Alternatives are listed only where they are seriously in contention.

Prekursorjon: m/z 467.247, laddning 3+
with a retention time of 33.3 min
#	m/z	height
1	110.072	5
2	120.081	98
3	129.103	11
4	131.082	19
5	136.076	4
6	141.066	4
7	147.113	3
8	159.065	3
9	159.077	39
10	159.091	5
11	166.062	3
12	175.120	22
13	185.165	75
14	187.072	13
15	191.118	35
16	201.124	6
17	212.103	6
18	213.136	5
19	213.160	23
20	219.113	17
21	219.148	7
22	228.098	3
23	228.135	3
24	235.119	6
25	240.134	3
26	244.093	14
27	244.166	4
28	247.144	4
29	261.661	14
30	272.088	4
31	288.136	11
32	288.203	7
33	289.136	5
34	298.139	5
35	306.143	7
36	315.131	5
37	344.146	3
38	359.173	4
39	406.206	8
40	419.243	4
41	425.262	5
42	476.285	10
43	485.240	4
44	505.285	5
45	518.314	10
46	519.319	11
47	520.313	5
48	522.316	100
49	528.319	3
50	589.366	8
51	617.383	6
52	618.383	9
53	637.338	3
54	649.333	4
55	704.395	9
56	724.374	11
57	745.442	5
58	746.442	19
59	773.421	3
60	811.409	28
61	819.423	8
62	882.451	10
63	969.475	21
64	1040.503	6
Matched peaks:
  110.07 Imm-H
  120.08 Imm-F
  131.08 internal-AS-CO
  141.07 internal-AS-H2O
  159.08 internal-AS
  175.12 y1
  185.17 a2
  191.12 internal-FA-CO
  213.14 y3^2
  213.16 b2
  219.11 internal-FA
  219.15 internal-VF-CO
  235.12 internal-PH
  247.14 internal-VF
  261.66 y4^2
  288.14 internal-FAS-H2O
  288.20 y2
  306.14 internal-FAS
  406.21 y7^2
  425.26 y3
  485.24 y9^2
  505.29 y4-NH3
  522.32 y4
  637.34 y5
  724.37 y6
  811.41 y7
  882.45 y8
  969.48 y9
  1040.50 y10
Best hit: LVFASASSDPHIR (99%)
Modifications: none
Formula: C62H98N18O19
Theoretical neutral mass: 1398.7256 Da
Intensity explained: 73%
Taxon: Gibberella zeae
Observed mass: 1398.719 Da
Apparently also in the isolation window: DAGAVVIMR (2+, m/z 466.25): b2 187.07, b3 244.09, b4 315.13, y3 419.24, y4 518.31, y5 617.38, y7 745.44

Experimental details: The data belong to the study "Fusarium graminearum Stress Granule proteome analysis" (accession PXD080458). Organism: Fusarium graminearum. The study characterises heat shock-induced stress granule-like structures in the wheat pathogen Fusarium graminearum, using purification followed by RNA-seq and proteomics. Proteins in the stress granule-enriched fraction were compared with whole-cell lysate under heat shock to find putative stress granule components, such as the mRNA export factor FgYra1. The sample: extract: stress granule-enriched fraction. Proteolysis: trypsin. The data come from Q Exactive.